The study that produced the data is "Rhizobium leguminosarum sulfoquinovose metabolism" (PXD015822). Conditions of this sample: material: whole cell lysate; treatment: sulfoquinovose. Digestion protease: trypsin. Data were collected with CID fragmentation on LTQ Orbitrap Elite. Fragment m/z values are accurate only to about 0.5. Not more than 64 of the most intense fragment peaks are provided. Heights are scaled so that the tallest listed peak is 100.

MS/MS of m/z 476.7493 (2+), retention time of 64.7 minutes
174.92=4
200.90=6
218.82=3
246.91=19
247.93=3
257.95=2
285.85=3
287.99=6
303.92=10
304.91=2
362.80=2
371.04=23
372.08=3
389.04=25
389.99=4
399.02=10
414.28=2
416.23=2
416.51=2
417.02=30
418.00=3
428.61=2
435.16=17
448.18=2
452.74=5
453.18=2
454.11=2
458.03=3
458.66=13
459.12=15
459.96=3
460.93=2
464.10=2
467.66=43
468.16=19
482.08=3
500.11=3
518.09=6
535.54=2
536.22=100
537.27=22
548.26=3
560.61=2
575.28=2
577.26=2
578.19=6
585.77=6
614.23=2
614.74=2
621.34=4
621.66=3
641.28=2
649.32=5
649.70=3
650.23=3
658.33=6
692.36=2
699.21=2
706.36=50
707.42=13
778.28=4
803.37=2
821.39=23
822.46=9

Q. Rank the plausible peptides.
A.
1. MDGITFLR, confident

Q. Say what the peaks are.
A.
174.92 → y1
246.91 → b2
303.92 → b3
389.04 → a4
399.02 → b4-H2O
417.02 → b4
418.00 → b4 iso1
435.16 → y3
467.66 → precursor-H2O++
500.11 → b5-H2O
518.09 → b5
536.22 → y4
537.27 → y4 iso1
649.32 → y5
706.36 → y6
707.42 → y6 iso1
778.28 → b7
803.37 → y7-H2O
821.39 → y7
822.46 → y7 iso1

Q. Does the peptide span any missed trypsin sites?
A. There are none.

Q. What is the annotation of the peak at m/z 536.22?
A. m/z 536.22 = y4; the last 4 residues (TFLR), charge 1+.

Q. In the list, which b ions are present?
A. b2, b3, b4, b5 and b7.